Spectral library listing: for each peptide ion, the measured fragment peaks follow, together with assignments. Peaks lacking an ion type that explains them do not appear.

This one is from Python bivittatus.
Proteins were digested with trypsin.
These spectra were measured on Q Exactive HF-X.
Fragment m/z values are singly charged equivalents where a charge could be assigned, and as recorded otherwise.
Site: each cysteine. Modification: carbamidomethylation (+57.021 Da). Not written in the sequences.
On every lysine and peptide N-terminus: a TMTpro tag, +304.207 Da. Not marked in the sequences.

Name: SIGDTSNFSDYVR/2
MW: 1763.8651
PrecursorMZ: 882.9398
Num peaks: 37
120.0810 3 immonium F
136.0757 4 immonium Y
158.0924 1 y1-NH3
175.1190 13 y1
257.1607 2 y2-NH3
274.1868 1 y2
305.2143 4 whole tag
364.2516 2 a1
392.2464 11 b1
420.2235 2 y3-NH3
437.2507 28 y3
477.3354 2 a2
487.3202 1 b2-H2O
505.3306 4 b2
535.2514 1 y4-NH3
552.2777 2 y4
562.3527 2 b3
639.3093 2 y5
677.3793 11 b4
778.4260 3 b5
786.3778 2 y6
847.4478 2 b6-H2O
865.4608 2 b6
900.4214 2 y7
979.5004 4 b7
987.4531 3 y8
1070.4896 2 y9-H2O
1088.5007 28 y9
1126.5692 3 b8
1186.5056 1 y10-NH3
1203.5255 2 y10
1260.5494 8 y11
1310.6113 1 b10-H2O
1328.6298 8 b10
1373.6324 6 y12
1491.6909 2 b11
1764.8715 100 parent
Confidence in the match: high

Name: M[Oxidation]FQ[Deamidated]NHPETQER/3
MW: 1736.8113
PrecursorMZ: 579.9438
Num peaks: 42
110.0716 55 immonium H
112.0873 1 immonium R-NH3
120.0810 5 immonium F
158.0924 2 y1-NH3
175.1189 12 y1
199.1077 4 int. PE-CO
224.1140 3 int. NH-CO
227.1025 4 int. PE
230.1132 1 int. TQ
252.1087 2 int. NH
277.1178 1 int. FQ[Deamidated]
287.1346 1 y2-NH3
304.1611 1 y2
305.2140 1 whole tag
432.2196 2 y3
452.2495 7 b1
456.2083 1 int. PETQ
516.2414 1 y4-NH3
533.2677 15 y4
535.3196 4 b2-CH4SO
585.2504 2 int. PETQE
599.3181 3 b2
662.3104 12 y5
664.3619 9 b3-CH4SO
728.3614 5 b3
741.3530 4 y6-H2O
759.3625 100 y6
778.4052 25 b4-CH4SO
814.4088 2 a4
842.4033 12 b4
878.4102 3 y7-H2O
896.4232 11 y7
915.4642 6 b5-CH4SO
951.4677 4 a5
979.4623 3 b5
993.4399 2 y8-NH3
1010.4646 6 y8
1139.5070 3 y9
1141.5594 1 b7-CH4SO
1269.5505 2 y10-NH3
1286.5736 4 y10
1737.8177 3 parent
Confidence in the match: high